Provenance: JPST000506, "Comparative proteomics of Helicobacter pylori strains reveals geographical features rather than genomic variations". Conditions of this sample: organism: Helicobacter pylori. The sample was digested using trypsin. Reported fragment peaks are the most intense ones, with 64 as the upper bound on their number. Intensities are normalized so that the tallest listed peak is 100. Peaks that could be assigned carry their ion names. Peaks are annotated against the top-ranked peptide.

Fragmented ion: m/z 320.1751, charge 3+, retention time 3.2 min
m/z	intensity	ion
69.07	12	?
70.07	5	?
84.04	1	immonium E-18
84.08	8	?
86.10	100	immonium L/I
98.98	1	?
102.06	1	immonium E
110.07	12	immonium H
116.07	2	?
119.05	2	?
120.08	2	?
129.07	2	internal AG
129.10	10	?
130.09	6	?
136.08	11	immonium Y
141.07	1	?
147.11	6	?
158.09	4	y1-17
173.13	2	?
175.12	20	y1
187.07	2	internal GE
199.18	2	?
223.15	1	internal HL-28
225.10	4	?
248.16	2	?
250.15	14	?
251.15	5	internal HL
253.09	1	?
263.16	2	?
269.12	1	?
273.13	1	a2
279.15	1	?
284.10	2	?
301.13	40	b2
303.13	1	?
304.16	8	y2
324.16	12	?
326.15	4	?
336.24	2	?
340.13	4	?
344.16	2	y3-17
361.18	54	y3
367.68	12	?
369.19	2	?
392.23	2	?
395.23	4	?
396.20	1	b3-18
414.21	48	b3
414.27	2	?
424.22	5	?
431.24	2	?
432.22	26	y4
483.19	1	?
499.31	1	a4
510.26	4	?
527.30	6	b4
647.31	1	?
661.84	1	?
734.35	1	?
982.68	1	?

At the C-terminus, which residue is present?
R = arginine.

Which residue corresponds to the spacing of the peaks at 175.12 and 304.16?
Subtraction gives 129.04, which matches the residue mass of glutamate (E) (129.04).

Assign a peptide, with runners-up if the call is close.
YHLIAGER [99%]

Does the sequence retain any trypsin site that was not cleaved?
The peptide contains none.

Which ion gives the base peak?
m/z 86.10 is labelled immonium L/I, which refers to the immonium ion of leucine or isoleucine.

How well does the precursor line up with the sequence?
Using the theoretical m/z of 320.1750, one obtains an error of +0.3 ppm.

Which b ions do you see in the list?
b2, b3 and b4.